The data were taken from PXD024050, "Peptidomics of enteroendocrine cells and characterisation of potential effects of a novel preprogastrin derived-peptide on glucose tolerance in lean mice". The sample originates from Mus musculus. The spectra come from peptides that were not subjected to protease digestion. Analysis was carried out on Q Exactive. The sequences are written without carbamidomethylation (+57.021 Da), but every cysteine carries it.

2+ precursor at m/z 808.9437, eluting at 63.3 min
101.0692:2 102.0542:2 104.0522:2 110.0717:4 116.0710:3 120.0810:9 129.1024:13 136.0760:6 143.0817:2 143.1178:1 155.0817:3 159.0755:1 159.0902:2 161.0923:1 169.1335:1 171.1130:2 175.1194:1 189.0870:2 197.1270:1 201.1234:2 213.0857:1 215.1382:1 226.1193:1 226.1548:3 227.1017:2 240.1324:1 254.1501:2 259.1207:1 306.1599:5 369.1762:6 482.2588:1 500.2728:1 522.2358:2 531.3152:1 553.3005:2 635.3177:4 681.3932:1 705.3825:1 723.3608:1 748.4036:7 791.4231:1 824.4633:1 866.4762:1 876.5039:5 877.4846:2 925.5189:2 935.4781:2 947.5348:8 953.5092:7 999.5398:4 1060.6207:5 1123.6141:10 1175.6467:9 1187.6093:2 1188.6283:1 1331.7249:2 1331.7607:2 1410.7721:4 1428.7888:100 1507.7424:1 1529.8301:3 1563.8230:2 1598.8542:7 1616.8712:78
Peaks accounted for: 102.0542 [immonium E]; 104.0522 [immonium M]; 155.0817 [PG internal]; 161.0923 [a2]; 175.1194 [y1]; 189.0870 [b2]; 201.1234 [LS internal]; 254.1501 [PGV internal]; 306.1599 [y2]; 369.1762 [PGVD internal]; 482.2588 [PGVDL internal]; 522.2358 [y4]; 553.3005 [PGVDLA internal]; 635.3177 [y5]; 723.3608 [b8-H2O]; 748.4036 [y6]; 876.5039 [y7]; 947.5348 [y8]; 1060.6207 [y9]; 1175.6467 [y10]; 1331.7249 [y12]; 1410.7721 [y13-H2O]; 1428.7888 [y13]; 1529.8301 [y14]; 1616.8712 [parent]
Candidate: STPGVDLAKILSEMR
Estimated confidence: fairly high
Modified residues: none; Calculated mass: 1615.8603 Da; Precursor mass error: +7.7 ppm; Cleavages seen: 12 of 14; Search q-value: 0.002